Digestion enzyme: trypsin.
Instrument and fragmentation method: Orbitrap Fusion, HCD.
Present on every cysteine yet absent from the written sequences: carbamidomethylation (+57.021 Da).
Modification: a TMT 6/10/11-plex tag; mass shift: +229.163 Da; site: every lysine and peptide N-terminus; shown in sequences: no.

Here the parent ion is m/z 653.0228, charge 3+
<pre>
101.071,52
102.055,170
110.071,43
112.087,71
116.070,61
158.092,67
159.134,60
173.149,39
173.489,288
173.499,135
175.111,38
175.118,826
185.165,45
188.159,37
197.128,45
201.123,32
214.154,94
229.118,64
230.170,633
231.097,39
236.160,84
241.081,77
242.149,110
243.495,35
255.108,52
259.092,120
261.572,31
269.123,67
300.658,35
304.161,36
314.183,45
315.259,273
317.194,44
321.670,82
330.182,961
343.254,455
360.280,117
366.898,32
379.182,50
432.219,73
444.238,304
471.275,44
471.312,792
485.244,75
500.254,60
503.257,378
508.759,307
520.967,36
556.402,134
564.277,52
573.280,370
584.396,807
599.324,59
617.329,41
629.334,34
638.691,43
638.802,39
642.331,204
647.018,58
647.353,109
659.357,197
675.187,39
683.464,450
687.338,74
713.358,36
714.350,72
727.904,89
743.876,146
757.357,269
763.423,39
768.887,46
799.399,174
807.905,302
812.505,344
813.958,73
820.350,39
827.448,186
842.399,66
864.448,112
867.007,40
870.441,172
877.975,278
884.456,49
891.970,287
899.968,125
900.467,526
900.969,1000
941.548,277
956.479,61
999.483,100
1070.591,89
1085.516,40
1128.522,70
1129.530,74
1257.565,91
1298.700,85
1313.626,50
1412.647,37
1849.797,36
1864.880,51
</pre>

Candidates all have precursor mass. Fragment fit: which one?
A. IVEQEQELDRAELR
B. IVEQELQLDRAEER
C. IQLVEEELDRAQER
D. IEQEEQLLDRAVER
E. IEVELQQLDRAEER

C (IQLVEEELDRAQER). The number of matched b and y ions is 4 for A, 8 for B, 24 for C, 6 for D and 9 for E.

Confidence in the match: confident
Ion assignments: 330.18 [y5++]; 175.12 [y1]; 584.40 [b3]; 471.31 [b2]; 230.17 [tag ion]; 343.25 [b1]; 683.46 [b4]; 503.26 [y4]; 573.28 [y9++]; 812.51 [b5]; 508.76 [y8++]; 444.24 [y7++]; 807.91 [y13++]; 891.97 [b13++]; 941.55 [b6]; 315.26 [a1]; 757.36 [y6-NH3]; 642.33 [y5-NH3]; 659.36 [y5]; 827.45 [b12++]; 799.40 [y13-NH3++]; 870.44 [y7-NH3]; 102.06 [immonium E]; 743.88 [y12++]; 556.40 [a3]; 259.09 [int. EE]; 242.15 [int. QL]; 647.35 [parent-H2O+++ isotope]; 999.48 [y8-NH3]; 214.15 [int. QL-CO]; 1257.57 [y10-NH3]; 1070.59 [b7]; 727.90 [b10++]; 1298.70 [b9]; 321.67 [y5-NH3++]; 241.08 [int. EE-H2O]; 485.24 [y4-H2O]; 687.34 [y11++]; 1129.53 [y9-NH3 isotope]; 432.22 [y3]; 112.09 [immonium R-NH3]; 1128.52 [y9-NH3]; 158.09 [y1-NH3]; 229.12 [int. VE]; 647.02 [parent-H2O+++]; 101.07 [immonium Q]; 564.28 [y9-H2O++]; 379.18 [y6-NH3++]; 763.42 [b11++]; 231.10 [int. EE-CO]; 304.16 [y2]; 201.12 [int. VE-CO]